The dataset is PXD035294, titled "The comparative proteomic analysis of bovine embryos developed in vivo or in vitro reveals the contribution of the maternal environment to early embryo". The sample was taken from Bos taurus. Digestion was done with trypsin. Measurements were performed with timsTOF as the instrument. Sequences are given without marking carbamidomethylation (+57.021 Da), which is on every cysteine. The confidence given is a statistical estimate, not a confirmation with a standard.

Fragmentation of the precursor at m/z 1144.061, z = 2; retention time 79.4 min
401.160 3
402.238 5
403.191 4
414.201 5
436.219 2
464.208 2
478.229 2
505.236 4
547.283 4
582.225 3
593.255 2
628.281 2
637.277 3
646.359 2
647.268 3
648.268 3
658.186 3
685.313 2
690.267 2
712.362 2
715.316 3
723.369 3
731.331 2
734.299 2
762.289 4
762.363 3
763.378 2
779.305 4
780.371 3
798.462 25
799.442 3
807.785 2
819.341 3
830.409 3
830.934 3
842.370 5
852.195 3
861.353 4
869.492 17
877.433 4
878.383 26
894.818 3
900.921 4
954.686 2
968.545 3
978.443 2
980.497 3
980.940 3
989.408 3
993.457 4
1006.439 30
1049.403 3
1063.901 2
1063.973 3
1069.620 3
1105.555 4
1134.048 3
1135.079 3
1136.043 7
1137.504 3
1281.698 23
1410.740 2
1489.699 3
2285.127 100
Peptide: AVDESYNVQPDTVAPIWNLR
Conf.: 90%
Modifications: none; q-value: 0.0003; Organism: Bos taurus; Observed mass: 2286.107 Da; Order taken from the database: A1-N7, P10-D11, T12-V13, P15-R20
Peak assignments: {"b9": 1006.439, "b8": 878.383, "y6": 798.462, "y11": 1281.698, "y7": 869.492, "internal YNVQ": 505.236, "b7-17": 762.289, "b7": 779.305, "b8-17": 861.353, "b9-17": 989.408, "y9": 1069.620, "b14": 1489.699, "b6-18": 647.268, "prec-18(2+)": 1135.079, "internal SYNV": 464.208, "a9": 978.443}